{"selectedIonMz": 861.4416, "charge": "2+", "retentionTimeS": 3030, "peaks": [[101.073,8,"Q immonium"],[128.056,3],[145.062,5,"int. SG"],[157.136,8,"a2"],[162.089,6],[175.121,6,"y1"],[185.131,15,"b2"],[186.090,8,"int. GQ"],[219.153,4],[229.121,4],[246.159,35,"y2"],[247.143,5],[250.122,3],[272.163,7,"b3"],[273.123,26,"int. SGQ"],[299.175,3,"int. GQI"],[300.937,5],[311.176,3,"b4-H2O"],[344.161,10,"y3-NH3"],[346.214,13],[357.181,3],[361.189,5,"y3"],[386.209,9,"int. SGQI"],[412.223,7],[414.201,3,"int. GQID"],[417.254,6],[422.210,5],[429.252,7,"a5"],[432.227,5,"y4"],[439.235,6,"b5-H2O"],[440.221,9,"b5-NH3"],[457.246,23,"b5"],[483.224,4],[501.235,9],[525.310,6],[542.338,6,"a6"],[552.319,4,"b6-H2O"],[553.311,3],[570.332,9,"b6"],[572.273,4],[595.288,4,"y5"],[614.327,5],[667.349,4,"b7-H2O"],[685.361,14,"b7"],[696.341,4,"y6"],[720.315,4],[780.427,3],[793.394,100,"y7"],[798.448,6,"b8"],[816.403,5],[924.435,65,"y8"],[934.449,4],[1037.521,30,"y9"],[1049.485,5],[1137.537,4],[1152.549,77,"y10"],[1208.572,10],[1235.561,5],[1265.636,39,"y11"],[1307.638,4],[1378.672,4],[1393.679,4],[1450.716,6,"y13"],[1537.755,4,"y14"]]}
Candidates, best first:
  LASGQIDIMPTYADAR (confidence 99%)
Mods: none
Chemical formula: C74H120N20O25S
Theoretical neutral mass: 1720.8454 Da
Share of listed intensity explained: 80%
Bonds covered: 13 of 15
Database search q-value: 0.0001
Measured neutral mass: 1720.869 Da
Order not fixed by the main ion series: L1-A2, G4-Q5
Likely also present: LDAGEWDTIENGMNR/2 at m/z 860.90, with 229.121 b2 | 357.181 b4 | 720.315 y6 | 934.449 y8 | 1049.485 y9 | 1235.561 y10

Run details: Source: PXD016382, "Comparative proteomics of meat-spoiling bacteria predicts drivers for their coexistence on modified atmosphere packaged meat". Experimental condition: material: bacterial cells; medium: meat simulation medium; time: exponential growth phase. Digestion was done with trypsin. Instrument = Q Exactive HF-X; fragmentation = HCD.